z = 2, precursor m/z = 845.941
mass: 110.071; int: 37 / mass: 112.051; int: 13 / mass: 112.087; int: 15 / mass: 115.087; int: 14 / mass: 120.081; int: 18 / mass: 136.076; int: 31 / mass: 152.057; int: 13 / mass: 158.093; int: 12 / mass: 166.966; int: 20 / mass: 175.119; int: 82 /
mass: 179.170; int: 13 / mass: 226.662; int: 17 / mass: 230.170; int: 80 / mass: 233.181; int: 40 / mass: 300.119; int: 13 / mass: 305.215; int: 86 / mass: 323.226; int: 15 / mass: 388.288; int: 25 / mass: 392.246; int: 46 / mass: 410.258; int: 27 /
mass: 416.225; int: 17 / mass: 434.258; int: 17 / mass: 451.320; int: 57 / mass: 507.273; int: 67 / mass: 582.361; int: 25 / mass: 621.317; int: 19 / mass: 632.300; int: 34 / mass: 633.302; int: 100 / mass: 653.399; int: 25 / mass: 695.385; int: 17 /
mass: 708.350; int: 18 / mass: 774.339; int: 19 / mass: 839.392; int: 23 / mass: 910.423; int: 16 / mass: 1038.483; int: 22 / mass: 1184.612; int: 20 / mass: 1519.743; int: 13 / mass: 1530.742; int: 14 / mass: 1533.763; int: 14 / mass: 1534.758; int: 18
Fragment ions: 451.320 is y(1) +K[+304.2071], 582.361 is y(2) +M, 653.399 is y(3) +A, 1184.612 is y(8), 392.246 is b(1) +[+304.2071]-S, 507.273 is b(2) +N[+0.9840], 621.317 is b(3) +N, 708.350 is b(4) +S, 839.392 is b(5) +M, 910.423 is b(6) +A, 1038.483 is b(7) +Q, 305.215 is intact tag
Peptide: [+304.2071]-SN[+0.9840]NSMAQAMK[+304.2071]
How sure: near certain
PTMs: a TMTpro tag on the N-terminus, deamidation on N2 and a TMTpro tag on K10
Formula: C57[13C]14H121N15[15N]4O23S2
Calculated mass: 1689.8675 Da
Matched intensity: 36%
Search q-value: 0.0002
Protein: Charged multivesicular body protein 2a (CHMP2A, O43633)
Residues: 95-104
Measured neutral mass: 1689.867 Da
Order taken from the database: none

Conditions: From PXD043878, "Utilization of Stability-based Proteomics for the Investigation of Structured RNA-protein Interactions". Organism: Homo sapiens. Sample details: strain: LNCaP; material: nuclear lysate. Protease: trypsin. Acquisition details: instrument Orbitrap Exploris 480, fragmentation HCD.